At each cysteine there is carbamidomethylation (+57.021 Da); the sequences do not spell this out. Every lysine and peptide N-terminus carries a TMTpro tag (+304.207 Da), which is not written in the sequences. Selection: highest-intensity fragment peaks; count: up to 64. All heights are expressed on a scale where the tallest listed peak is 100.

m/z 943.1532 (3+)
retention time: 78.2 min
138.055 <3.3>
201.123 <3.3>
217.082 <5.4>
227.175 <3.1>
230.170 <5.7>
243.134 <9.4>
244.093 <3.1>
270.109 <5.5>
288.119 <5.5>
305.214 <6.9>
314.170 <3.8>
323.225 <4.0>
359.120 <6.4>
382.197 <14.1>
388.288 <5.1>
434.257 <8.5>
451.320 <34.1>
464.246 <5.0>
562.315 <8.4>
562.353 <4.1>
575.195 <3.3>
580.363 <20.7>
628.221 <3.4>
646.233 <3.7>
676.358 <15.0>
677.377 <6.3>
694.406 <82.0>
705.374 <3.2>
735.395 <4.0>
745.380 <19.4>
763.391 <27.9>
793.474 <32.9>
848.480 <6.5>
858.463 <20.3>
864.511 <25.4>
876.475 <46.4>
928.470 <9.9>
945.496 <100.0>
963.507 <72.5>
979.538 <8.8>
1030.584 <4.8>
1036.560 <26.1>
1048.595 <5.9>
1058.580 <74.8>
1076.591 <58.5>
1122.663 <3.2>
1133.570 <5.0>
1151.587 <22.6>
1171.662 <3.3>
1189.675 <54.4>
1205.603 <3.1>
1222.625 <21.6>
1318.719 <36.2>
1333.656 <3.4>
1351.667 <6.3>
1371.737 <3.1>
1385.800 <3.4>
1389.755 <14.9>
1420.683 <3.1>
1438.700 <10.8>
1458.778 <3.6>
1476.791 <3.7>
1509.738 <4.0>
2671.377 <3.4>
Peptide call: EQNSLSLLEASEADGDAVNEK (confident)
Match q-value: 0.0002 | Protein match: SR-rich protein (A1KXG1) | Measured neutral mass: 2826.438 Da
Assignments: {"451.320": "y1 +K", "580.363": "y2 +E", "694.406": "y3 +N", "793.474": "y4 +V", "864.511": "y5 +A", "979.538": "y6 +D", "1036.560": "y7 +G", "1151.587": "y8 +D", "1222.625": "y9 +A", "1351.667": "y10 +E", "1438.700": "y11 +S", "1509.738": "y12 +A", "1133.570": "y19²⁺", "434.257": "b1 +E", "562.315": "b2 +Q", "676.358": "b3 +N", "763.391": "b4 +S", "876.475": "b5 +L", "963.507": "b6 +S", "1076.591": "b7 +L", "1189.675": "b8 +L", "1318.719": "b9 +E", "1389.755": "b10 +A", "1476.791": "b11 +S", "562.353": "y2-H2O", "677.377": "y3-NH3", "1205.603": "y9-NH3", "1333.656": "y10-H2O", "1420.683": "y11-H2O", "745.380": "b4-H2O", "858.463": "b5-H2O", "945.496": "b6-H2O", "1058.580": "b7-H2O", "1171.662": "b8-H2O", "1371.737": "b10-H2O", "1458.778": "b11-H2O", "735.395": "a4", "848.480": "a5", "1048.595": "a7", "201.123": "SL internal", "217.082": "SE internal", "227.175": "LL internal", "243.134": "LE internal", "244.093": "NE internal", "270.109": "EAS-H2O internal", "288.119": "EAS internal", "314.170": "LEA internal", "359.120": "ADGD internal", "305.214": "cleaved tag"}

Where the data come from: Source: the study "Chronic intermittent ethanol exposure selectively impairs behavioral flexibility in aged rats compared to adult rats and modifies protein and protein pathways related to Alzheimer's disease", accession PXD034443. Sample: Rattus norvegicus. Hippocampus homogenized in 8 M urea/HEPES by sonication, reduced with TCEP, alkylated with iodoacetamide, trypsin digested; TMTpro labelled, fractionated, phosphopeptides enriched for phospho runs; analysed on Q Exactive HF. Sample details: material: hippocampus; time: young adult (8 weeks old at start); tmt mix: ethanol gavage and water gavage rats; fraction: 12. The protein sample was treated with trypsin for digestion. The mass spectrometer was Q Exactive HF.